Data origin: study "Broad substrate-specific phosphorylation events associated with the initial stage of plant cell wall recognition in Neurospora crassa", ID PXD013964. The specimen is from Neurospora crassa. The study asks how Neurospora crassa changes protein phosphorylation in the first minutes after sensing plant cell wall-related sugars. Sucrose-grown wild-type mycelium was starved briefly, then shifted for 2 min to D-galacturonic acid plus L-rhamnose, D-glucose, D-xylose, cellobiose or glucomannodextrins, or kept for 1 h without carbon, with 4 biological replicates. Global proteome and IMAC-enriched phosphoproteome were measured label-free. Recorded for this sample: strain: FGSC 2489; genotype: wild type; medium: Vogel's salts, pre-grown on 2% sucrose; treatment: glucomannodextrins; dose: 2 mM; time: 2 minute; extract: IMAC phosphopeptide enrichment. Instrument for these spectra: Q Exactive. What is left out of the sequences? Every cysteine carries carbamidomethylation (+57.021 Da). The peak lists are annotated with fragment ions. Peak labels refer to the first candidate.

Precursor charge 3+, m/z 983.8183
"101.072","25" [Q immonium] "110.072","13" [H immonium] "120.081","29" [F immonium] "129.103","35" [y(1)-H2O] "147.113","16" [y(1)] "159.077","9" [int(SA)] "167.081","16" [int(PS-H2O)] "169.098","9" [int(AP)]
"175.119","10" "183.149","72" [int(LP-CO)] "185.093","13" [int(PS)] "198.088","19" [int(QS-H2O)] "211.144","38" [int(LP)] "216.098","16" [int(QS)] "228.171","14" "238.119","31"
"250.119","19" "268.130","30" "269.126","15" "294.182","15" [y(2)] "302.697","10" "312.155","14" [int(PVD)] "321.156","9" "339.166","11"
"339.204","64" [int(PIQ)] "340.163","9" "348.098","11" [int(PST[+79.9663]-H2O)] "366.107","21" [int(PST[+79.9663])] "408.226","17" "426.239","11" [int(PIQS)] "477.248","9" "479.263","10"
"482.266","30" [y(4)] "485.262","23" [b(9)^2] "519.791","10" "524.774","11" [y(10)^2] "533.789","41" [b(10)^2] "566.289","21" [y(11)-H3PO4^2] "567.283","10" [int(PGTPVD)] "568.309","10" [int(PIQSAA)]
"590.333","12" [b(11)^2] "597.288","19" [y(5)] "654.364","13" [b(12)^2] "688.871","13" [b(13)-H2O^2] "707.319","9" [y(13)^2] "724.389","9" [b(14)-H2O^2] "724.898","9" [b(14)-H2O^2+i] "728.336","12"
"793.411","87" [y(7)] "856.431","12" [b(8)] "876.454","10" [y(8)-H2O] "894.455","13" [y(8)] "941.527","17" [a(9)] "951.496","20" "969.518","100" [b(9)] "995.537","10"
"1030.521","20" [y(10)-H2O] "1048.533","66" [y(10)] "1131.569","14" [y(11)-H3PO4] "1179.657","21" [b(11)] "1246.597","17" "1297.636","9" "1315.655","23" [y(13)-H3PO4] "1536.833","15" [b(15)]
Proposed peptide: KLGHSEFGLPIQSAAPST[+79.9663]PGTPVDSTFK [fairly confident, 90%]; else KLGHSEFGLPIQSAAPS[+79.9663]TPGTPVDSTFK [doubtful, 10%]
The doubt is over which residue is modified.
Mods: phosphorylation on T18
Theoretical neutral mass: 2948.4321 Da
Share of listed intensity explained: 80%
Cleavages seen: 13 of 27
Neutral mass: 2948.433 Da